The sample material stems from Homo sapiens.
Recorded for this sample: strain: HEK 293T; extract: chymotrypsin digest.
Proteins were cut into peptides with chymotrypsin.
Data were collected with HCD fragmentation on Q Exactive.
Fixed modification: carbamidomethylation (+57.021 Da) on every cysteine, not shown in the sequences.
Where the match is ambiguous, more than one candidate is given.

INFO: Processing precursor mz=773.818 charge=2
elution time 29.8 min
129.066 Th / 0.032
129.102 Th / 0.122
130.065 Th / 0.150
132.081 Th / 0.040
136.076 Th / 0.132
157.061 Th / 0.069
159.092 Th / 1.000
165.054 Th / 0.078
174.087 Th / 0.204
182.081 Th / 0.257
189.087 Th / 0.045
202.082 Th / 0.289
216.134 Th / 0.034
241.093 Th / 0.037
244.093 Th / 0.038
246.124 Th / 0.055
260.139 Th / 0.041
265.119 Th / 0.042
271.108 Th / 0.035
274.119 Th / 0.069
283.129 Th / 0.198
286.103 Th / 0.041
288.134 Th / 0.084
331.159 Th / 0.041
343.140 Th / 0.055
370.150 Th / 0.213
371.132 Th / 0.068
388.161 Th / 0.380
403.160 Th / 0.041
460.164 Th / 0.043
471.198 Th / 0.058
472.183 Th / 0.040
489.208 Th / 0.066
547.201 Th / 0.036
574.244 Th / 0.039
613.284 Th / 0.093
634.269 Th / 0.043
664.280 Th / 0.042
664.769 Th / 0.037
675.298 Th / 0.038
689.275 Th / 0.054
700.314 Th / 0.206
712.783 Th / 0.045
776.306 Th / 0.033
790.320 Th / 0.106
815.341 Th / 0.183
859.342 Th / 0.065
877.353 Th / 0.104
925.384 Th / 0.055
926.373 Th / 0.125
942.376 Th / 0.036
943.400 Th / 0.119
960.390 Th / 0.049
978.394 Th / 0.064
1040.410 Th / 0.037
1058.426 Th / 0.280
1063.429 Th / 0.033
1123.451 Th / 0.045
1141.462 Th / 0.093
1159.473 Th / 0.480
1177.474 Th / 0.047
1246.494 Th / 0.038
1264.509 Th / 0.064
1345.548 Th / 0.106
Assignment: NSWTDQDSKDSTY
P(correct): 0.99
Chemical formula: C64H91N17O28
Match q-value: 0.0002
Measured neutral mass: 1545.621 Da
Order not shown by the fragments: N1-S2, K9-D10
Assignments:
m/z 136.076: Y immonium
m/z 159.092: W immonium
m/z 174.087: a(2)
m/z 182.081: y(1)
m/z 189.087: internal-ST
m/z 202.082: b(2)
m/z 216.134: internal-SK
m/z 244.093: internal-DQ
m/z 246.124: internal-SW-CO
m/z 260.139: internal-WT-CO
m/z 265.119: y(2)-H2O
m/z 274.119: internal-SW
m/z 283.129: y(2)
m/z 288.134: internal-WT
m/z 331.159: internal-DSK
m/z 370.150: b(3)-H2O
m/z 371.132: b(3)-NH3
m/z 388.161: b(3)
m/z 403.160: internal-WTD
m/z 460.164: internal-TDQD
m/z 471.198: b(4)-H2O
m/z 472.183: b(4)-NH3
m/z 489.208: b(4)
m/z 613.284: y(5)
m/z 664.280: y(11)-H2O²⁺
m/z 664.769: y(11)-NH3²⁺
m/z 700.314: y(6)
m/z 815.341: y(7)
m/z 925.384: y(8)-H2O
m/z 926.373: y(8)-NH3
m/z 943.400: y(8)
m/z 1040.410: y(9)-H2O
m/z 1058.426: y(9)
m/z 1141.462: y(10)-H2O
m/z 1159.473: y(10)
m/z 1177.474: b(10)
m/z 1246.494: b(11)-H2O
m/z 1264.509: b(11)
m/z 1345.548: y(11)